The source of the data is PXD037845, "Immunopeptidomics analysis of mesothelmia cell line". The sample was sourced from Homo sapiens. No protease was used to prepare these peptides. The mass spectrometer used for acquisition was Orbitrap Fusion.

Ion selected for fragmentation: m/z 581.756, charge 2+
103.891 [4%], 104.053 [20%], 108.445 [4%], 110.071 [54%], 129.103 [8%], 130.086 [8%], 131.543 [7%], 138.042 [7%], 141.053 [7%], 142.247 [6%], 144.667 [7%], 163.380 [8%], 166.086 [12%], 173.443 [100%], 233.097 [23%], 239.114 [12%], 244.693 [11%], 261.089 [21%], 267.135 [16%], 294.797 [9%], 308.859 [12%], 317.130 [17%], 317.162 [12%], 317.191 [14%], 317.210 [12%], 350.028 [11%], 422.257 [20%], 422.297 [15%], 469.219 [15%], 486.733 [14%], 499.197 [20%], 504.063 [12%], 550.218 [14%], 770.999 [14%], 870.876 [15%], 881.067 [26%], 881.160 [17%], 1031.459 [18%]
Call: METHIM(+15.99)HTF [confident, 99%]
Elemental formula: C50H75N13O15S2 | Calculated mass: 1161.4947 Da | Bonds covered: 5 of 8 | Taxon: Homo sapiens | Stretches of unproven order: T3-H4, I5-H7
Interpreted peaks: 166.086 (y1), 267.135 (y2), 1031.459 (y8), 261.089 (b2), 499.197 (b4), 233.097 (a2), 104.053 (imm M), 110.071 (imm H)